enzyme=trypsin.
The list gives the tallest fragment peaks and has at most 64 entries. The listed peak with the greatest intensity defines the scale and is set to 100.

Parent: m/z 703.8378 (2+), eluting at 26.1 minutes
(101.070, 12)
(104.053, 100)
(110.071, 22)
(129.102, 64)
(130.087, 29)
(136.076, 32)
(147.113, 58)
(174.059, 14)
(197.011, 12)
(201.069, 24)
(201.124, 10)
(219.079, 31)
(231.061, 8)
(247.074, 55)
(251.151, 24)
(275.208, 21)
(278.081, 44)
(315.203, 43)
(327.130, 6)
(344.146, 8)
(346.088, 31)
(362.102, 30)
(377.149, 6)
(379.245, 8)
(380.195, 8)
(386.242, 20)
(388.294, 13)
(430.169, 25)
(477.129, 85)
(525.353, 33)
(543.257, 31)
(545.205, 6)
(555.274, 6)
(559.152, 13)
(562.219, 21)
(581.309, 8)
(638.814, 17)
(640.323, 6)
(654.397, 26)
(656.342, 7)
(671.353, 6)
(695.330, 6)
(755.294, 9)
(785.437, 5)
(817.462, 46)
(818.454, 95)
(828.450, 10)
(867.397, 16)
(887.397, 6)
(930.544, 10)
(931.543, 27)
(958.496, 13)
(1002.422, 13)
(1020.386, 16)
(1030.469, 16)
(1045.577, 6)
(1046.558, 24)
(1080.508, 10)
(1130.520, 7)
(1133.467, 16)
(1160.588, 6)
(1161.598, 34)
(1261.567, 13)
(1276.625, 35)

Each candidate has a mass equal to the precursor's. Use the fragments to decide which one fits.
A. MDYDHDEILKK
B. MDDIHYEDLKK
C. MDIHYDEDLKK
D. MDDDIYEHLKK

Option D: MDDDIYEHLKK.

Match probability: 99%
Annotation:
ion	m/z
imm. M	104.05
imm. H	110.07
y1-H2O	129.10
y1-NH3	130.09
imm. Y	136.08
y1	147.11
a2	219.08
DD internal	231.06
b2	247.07
HL internal	251.15
y2	275.21
DDI internal	344.15
DDD internal	346.09
b3	362.10
HLK internal	379.25
EHL internal	380.20
y3	388.29
b4	477.13
y4	525.35
IYEH internal	543.26
y5	654.40
precursor-NH3(2+)	695.33
y6	817.46
y7	930.54
y8	1045.58
y9	1160.59